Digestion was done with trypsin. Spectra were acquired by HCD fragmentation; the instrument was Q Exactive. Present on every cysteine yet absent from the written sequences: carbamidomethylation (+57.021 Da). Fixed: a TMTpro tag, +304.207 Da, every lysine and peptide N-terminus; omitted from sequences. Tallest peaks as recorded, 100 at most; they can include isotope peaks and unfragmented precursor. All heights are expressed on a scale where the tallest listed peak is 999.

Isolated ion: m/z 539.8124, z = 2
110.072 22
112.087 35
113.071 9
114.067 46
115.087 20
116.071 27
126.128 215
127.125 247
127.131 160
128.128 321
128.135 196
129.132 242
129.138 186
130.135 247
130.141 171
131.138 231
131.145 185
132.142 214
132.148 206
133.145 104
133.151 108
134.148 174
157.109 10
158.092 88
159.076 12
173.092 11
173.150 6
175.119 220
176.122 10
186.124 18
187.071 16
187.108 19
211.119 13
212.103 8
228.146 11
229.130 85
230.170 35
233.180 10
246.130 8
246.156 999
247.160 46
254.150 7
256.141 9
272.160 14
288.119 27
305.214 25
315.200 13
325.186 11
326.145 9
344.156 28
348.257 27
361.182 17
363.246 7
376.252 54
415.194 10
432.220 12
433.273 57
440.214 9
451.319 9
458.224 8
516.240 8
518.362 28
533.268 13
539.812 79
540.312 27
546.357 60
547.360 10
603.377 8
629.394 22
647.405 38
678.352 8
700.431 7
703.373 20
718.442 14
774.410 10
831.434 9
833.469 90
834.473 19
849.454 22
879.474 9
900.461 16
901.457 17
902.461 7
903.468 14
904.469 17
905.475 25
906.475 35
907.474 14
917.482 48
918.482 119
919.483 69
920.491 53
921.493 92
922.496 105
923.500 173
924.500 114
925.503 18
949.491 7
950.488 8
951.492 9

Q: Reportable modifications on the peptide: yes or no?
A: Nope.

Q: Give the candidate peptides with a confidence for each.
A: {"AGLTADAR": "very high"}

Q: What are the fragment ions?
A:
- y2, 246.156
- reporter, 128.128
- reporter, 127.125
- reporter, 130.135
- reporter, 129.132
- reporter, 131.138
- y1, 175.119
- reporter, 126.128
- reporter, 132.142
- reporter, 132.148
- reporter, 128.135
- reporter, 129.138
- reporter, 131.145
- reporter, 134.148
- reporter, 130.141
- reporter, 127.131
- reporter, 133.151
- reporter, 133.145
- b6, 833.469
- y1-NH3, 158.092
- y2-NH3, 229.130
- precursor(2+), 539.812
- b3, 546.357
- b2, 433.273
- b1, 376.252
- y2 iso1, 247.160
- b4, 647.405
- imm. R-NH3, 112.087
- a3, 518.362
- y3-NH3, 344.156
- internal TAD, 288.119
- a1, 348.257
- precursor(2+) iso1, 540.312
- cleaved tag, 305.214
- b4-H2O, 629.394
- y7, 703.373
- b6 iso1, 834.473
- y3, 361.182
- internal AD, 187.071
- b5, 718.442
- internal GLT, 272.160
- y5, 533.268
- internal AD-CO, 159.076
- y4, 432.220
- y2-H2O, 228.146
- internal TA, 173.092
- y1-H2O, 157.109
- y4-NH3, 415.194
- b3 iso1, 547.360
- y1 iso1, 176.122
- y5-NH3, 516.240
- b5-H2O, 700.431
- internal GLT-H2O, 254.150

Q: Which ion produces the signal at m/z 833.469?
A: The ion b6 accounts for m/z 833.469: the first 6 residues (AGLTAD), charge 1+.

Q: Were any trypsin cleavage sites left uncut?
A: The peptide contains none.

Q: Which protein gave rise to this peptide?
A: Proteasome subunit alpha type-1 (PSMA1, P25786), residues 75 to 82 (other genes whose proteins hold it: 2).